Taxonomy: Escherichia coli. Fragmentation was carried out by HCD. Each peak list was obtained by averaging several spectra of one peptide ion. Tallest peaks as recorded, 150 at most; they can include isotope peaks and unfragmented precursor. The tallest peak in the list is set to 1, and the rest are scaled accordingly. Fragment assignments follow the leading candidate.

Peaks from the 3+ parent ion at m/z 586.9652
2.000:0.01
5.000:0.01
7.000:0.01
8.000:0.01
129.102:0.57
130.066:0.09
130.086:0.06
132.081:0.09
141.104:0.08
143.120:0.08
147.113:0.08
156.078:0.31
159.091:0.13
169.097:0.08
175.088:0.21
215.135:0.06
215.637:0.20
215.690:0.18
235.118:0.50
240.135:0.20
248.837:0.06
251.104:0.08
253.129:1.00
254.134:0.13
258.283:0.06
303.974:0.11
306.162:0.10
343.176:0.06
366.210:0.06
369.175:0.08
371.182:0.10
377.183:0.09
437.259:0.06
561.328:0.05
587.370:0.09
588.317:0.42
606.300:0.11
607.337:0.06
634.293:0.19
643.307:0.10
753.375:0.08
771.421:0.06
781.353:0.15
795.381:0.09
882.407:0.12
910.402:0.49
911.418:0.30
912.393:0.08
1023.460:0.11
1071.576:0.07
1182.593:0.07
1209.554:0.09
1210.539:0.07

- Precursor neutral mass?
  First m/z − 1.00728, then × 3: 1757.874 Da.

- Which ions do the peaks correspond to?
  156.078 y1 +H, 253.129 y2 +P, 366.210 y3 +I, 437.259 y4 +A, 607.337 y6 +GI, 634.293 b5, 781.353 b6 +F, 910.402 b7 +E, 1023.460 b8 +L, 1209.554 b10 +EG, 235.118 b4-H2O^2, 606.300 a5, 753.375 a6, 882.407 a7, 254.134 y2 isotope, 911.418 b7 isotope, 1210.539 b10 isotope

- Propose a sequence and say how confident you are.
  DTRNFFELEGIAIPH - 0.99

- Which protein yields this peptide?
  PTS system galactitol-specific EIIC component (gatC, P69831), residues 167 to 181.

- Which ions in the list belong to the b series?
  b5, b6, b7, b8 and b10.